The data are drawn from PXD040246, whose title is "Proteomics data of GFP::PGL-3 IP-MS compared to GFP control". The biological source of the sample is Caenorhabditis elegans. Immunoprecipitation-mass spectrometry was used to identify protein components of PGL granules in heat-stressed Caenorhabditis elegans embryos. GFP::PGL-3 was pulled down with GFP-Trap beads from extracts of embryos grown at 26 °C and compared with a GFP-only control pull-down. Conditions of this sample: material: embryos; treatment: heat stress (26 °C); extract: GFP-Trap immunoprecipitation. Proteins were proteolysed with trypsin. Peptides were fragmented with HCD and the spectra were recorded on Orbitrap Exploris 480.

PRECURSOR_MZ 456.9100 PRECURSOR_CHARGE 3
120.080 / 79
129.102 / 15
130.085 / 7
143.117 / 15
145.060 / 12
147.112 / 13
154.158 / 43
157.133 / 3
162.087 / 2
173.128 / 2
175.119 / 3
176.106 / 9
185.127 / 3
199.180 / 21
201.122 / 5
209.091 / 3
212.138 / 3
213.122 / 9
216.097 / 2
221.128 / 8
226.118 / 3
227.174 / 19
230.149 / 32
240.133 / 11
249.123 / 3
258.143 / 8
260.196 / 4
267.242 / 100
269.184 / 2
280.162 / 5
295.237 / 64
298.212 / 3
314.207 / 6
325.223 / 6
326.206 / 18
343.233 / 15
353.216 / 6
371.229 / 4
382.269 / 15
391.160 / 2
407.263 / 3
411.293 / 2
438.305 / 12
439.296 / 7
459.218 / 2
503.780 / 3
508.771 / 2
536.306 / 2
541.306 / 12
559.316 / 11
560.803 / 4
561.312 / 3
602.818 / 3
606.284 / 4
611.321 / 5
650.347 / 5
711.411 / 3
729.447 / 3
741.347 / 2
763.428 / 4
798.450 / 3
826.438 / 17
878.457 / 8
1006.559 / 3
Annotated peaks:
* 120.080 = imm(F)
* 129.102 = y1-H2O
* 130.085 = y1-NH3
* 147.112 = y1
* 221.128 = a2
* 249.123 = b2
* 260.196 = y2
* 391.160 = int(NEF)
* 407.263 = y3
* 459.218 = int(TNKD)
* 503.780 = y8++
* 536.306 = y4
* 560.803 = y9++
* 602.818 = y10-NH3++
* 606.284 = b5
* 611.321 = y10++
* 650.347 = y5
* 763.428 = y6
* 878.457 = y7
* 1006.559 = y8
Ranked matches:
* FTNKDINEFIK [99%]
Molecular formula: C63H97N15O19 | Precursor mass error: -0.3 ppm | Intensity explained: 25% | From protein: F-box domain-containing protein (pes-2.1, G5ECQ5) | Protein's organism: Caenorhabditis elegans